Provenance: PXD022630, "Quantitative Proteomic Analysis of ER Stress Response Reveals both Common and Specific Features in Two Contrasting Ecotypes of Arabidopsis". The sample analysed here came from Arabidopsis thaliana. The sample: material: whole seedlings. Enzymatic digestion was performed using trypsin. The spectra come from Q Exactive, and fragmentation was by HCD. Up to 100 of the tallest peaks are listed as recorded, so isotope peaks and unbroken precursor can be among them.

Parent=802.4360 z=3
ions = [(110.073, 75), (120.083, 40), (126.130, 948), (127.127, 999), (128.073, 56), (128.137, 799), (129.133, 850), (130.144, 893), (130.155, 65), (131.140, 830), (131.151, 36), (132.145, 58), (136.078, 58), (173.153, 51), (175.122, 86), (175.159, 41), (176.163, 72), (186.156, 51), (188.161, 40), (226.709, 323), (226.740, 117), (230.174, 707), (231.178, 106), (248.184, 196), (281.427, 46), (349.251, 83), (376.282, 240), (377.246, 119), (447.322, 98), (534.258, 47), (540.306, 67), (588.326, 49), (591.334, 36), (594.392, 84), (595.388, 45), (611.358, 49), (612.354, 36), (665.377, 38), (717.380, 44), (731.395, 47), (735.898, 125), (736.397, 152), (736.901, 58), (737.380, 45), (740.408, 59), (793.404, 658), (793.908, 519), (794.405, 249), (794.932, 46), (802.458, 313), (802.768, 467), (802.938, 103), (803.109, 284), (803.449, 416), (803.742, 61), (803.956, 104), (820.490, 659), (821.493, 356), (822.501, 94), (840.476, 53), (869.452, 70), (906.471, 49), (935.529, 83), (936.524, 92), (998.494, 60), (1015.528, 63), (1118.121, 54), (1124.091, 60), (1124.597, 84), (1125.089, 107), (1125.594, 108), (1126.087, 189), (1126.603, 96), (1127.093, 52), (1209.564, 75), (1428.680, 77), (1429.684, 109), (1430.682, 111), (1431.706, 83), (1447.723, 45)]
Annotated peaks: 120.083 (F immonium), 126.130 (reporter), 127.127 (reporter), 128.137 (reporter), 129.133 (reporter), 130.144 (reporter), 131.140 (reporter), 131.151 (reporter), 132.145 (reporter 13C), 136.078 (Y immonium), 230.174 (cleaved tag), 231.178 (cleaved tag 13C), 349.251 (a1+), 376.282 (y1+), 377.246 (b1+), 447.322 (y2+), 540.306 (b2+), 588.326 (internal K[+229.1629]N[+0.9840]D), 594.392 (y3+), 595.388 (y3+ 13C), 611.358 (b3+), 612.354 (b3+ 13C), 717.380 (internal EK[+229.1629]N[+0.9840]D), 731.395 (internal EEK[+229.1629]N[+0.9840]), 735.898 (b8++), 736.397 (b8++ 13C), 736.901 (b8++ 13C2), 740.408 (b4+), 793.404 (b9++), 793.908 (b9++ 13C), 794.405 (b9++ 13C2), 820.490 (y5+), 821.493 (y5+ 13C), 822.501 (y5+ 13C2), 869.452 (b5+), 906.471 (b11++), 935.529 (y6+), 936.524 (y6+ 13C), 998.494 (b6+), 1015.528 (b13++)
Ranking:
  [+229.1629]-FYAEEEK[+229.1629]N[+0.9840]DPEFAK[+229.1629] 98%
Modified residues: a TMT 6/10/11-plex tag on the N-terminus, a TMT 6/10/11-plex tag on K7, deamidation on N8 and a TMT 6/10/11-plex tag on K14 | Chemical formula: C102[13C]12H168N19[15N]3O34 | Calculated monoisotopic mass: 2404.2407 Da | Measured neutral mass: 2404.286 Da | Stretches of unproven order: K7-N8, P10-E11